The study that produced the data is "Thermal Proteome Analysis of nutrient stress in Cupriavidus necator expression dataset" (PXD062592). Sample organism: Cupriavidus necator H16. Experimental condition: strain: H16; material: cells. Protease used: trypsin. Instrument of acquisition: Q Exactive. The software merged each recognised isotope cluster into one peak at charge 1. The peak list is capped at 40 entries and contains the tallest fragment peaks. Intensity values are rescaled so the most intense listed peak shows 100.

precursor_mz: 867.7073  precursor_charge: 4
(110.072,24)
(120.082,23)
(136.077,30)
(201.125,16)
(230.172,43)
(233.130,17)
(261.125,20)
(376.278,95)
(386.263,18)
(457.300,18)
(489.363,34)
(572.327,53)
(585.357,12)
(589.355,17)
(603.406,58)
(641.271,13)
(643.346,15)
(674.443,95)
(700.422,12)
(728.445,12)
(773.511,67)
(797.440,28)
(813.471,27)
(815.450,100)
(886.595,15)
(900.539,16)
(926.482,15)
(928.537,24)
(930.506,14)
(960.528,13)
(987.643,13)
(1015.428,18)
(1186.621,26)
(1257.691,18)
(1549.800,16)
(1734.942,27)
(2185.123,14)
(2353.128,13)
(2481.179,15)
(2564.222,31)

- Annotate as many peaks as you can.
  376.28 y1; 489.36 y2; 603.41 y3; 674.44 y4; 773.51 y5; 886.60 y6; 987.64 y7; 700.42 b5; 815.45 b6; 928.54 b7; 1186.62 b9; 643.35 b10 2+; 1549.80 b12; 2353.13 b19; 2481.18 b20; 797.44 b6-H2O; 2564.22 b21-H2O; 900.54 a7; 641.27 int PFGHSD; 110.07 imm. H; 120.08 imm. F; 136.08 imm. Y; 230.17 whole tag

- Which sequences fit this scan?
  GVADK[+229.1629]DIEEVYTPFGHSDYQTIVANIK[+229.1629] (prob. 99%)